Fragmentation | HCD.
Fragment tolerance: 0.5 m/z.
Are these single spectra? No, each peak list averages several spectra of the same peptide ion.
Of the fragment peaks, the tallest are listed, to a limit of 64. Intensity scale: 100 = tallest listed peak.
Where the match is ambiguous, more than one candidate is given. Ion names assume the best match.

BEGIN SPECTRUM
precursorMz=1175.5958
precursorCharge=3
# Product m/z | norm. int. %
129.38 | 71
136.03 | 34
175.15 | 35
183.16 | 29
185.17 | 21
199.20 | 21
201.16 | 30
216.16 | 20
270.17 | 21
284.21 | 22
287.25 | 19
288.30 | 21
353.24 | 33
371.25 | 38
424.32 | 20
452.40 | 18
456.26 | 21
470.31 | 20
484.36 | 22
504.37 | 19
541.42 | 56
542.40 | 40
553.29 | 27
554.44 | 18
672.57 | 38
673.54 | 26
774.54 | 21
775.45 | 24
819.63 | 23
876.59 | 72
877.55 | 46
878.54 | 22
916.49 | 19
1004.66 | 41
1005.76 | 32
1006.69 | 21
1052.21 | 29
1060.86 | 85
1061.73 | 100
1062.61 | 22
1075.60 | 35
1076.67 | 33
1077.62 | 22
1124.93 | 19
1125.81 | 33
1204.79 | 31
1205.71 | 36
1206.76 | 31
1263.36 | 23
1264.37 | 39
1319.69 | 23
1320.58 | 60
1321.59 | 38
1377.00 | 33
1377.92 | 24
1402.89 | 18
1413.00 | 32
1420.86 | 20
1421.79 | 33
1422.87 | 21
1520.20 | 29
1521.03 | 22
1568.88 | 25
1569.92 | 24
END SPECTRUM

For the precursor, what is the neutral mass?
Take the m/z, subtract 1.00728, multiply what remains by 3, and you get 3523.766 Da.

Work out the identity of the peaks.
1060.86 is y20²⁺ | 876.59 is y8 | 541.42 is y5 | 877.55 is y8 iso1 | 1004.66 is y9 | 371.25 is b4-H2O | 672.57 is y6 | 175.15 is y1 | 1075.60 is y10 | 136.03 is imm(Y) | 1005.76 is y9 iso1 | 1204.79 is y11 | 201.16 is b2 | 183.16 is b2-H2O | 1568.88 is y30²⁺ | 1319.69 is y12 | 1263.36 is y24²⁺ | 819.63 is y7 | 484.36 is y4 | 284.21 is b3-H2O | 774.54 is b8 | 288.30 is y2 | 470.31 is b5-H2O | 1420.86 is y13 | 1124.93 is y21²⁺ | 1402.89 is y27-H2O²⁺ or y13-H2O

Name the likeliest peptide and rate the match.
VTTSVSQAILGGYKPPSAAEFTDEAQGFMGPVLR, probability 99%

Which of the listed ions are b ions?
b2 and b8.

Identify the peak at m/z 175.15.
Identity of m/z 175.15: y1 - the last residue (R), charge 1+.